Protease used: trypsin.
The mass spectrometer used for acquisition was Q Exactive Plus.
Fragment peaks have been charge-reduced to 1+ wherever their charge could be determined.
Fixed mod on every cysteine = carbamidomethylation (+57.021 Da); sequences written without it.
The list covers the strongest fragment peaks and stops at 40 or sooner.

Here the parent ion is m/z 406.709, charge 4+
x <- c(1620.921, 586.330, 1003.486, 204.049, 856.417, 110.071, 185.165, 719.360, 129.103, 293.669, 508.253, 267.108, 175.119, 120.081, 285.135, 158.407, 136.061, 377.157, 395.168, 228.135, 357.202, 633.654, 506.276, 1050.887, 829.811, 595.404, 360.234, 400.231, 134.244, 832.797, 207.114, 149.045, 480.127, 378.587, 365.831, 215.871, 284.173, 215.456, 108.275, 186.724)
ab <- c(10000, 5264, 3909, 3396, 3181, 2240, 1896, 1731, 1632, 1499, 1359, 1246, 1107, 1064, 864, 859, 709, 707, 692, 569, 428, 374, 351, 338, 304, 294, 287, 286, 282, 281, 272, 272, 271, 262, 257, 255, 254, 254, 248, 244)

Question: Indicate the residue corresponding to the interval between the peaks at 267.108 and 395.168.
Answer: It works out to 128.060, which fits glutamine (Q) (residue mass 128.059).

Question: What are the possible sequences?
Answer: HEQIIFHCQAGKR 99%

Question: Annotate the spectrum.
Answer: 175.12: y1 | 360.23: y3 | 719.36: y6 | 856.42: y7 | 1003.49: y8 | 267.11: b2 | 395.17: b3 | 508.25: b4 | 377.16: b3-H2O | 110.07: Imm-H | 120.08: Imm-F

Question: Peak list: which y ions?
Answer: y1, y3, y6, y7 and y8.

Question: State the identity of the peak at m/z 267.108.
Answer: The peak at m/z 267.108 is the ion b2, which here means the first 2 residues (HE), charge 1+.

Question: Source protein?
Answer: Thiosulfate sulfurtransferase YgaP (ygaP, P55734), residues 57 to 69.